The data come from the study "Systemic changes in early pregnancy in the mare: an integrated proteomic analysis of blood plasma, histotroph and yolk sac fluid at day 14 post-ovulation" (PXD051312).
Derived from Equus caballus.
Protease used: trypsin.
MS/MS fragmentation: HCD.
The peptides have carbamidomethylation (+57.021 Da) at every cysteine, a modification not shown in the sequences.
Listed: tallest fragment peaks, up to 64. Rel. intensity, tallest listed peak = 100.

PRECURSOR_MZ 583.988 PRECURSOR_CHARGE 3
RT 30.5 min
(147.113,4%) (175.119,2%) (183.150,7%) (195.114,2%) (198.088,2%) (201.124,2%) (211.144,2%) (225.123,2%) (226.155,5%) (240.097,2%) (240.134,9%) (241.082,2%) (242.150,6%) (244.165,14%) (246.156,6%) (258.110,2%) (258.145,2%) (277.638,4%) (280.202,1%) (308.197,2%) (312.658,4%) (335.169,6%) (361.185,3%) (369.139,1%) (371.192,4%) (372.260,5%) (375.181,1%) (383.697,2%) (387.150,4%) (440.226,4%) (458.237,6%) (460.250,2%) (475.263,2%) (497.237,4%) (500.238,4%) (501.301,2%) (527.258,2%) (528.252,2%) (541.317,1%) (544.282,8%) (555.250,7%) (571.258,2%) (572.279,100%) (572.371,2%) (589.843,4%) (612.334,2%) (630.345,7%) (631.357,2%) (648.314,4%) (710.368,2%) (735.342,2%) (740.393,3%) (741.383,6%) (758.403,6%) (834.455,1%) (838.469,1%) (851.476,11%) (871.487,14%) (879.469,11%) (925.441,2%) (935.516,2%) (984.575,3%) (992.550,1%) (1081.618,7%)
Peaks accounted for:
147.113  y1
244.165  y2
372.260  y3
501.301  y4
630.345  y5
758.403  y6
871.487  y7
984.575  y8
1081.618  y9
541.317  y9^2+
589.843  y10^2+
458.237  b4
572.279  b5
335.169  b6^2+
383.697  b7^2+
879.469  b8
992.550  b9
226.155  y2-H2O
242.150  y4-H2O^2+
612.334  y5-H2O
740.393  y6-H2O
741.383  y6-NH3
371.192  y6-NH3^2+
440.226  b4-H2O
555.250  b5-NH3
277.638  b5-H2O^2+
375.181  b7-NH3^2+
544.282  a5
851.476  a8
183.150  int PI-CO
195.114  int PP
211.144  int PI
240.097  int QE-H2O
240.134  int EK-H2O
258.110  int QE
258.145  int EK
308.197  int PPI
369.139  int QEE-H2O
387.150  int QEE
500.238  int IQEE
710.368  int PIIQEE
Peptide: REATNPPIIQEEKPK [very high, 99%]
Calculated mass: 1748.9421 Da | Backbone bonds with an ion: 11 of 14 | Specificity: one end was not made by the enzyme | Order not shown by the fragments: R1-T4